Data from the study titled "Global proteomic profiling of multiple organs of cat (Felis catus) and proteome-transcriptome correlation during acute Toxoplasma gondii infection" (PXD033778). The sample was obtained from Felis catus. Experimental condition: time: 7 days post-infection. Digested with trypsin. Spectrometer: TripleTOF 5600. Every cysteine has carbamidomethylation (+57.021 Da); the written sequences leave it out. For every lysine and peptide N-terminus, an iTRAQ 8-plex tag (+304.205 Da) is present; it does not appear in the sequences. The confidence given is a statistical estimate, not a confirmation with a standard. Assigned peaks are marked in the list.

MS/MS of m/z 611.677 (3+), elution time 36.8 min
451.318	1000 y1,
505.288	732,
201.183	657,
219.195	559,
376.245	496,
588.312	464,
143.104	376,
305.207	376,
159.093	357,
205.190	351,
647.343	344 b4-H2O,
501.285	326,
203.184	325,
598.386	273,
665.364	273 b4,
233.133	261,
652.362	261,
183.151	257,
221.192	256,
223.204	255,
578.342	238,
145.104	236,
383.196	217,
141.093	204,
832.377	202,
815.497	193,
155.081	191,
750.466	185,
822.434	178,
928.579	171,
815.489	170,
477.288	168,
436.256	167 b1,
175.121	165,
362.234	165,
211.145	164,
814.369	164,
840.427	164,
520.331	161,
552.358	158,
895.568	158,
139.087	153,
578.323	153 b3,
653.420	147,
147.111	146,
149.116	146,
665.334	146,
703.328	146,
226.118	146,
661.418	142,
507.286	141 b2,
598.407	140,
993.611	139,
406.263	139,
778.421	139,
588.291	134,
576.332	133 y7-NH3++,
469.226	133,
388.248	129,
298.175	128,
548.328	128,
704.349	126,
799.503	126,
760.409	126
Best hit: MAASIMNPYVK 0.90
Monoisotopic mass: 1832.0150 Da | Bond coverage: 5 of 10 | Source protein: ATP synthase peripheral stalk subunit OSCP, mitochondrial (ATP5PO, A0ABI7YNG7) | Protein positions: 74-84 | Organism: Felis catus | Order taken from the database: I5-V10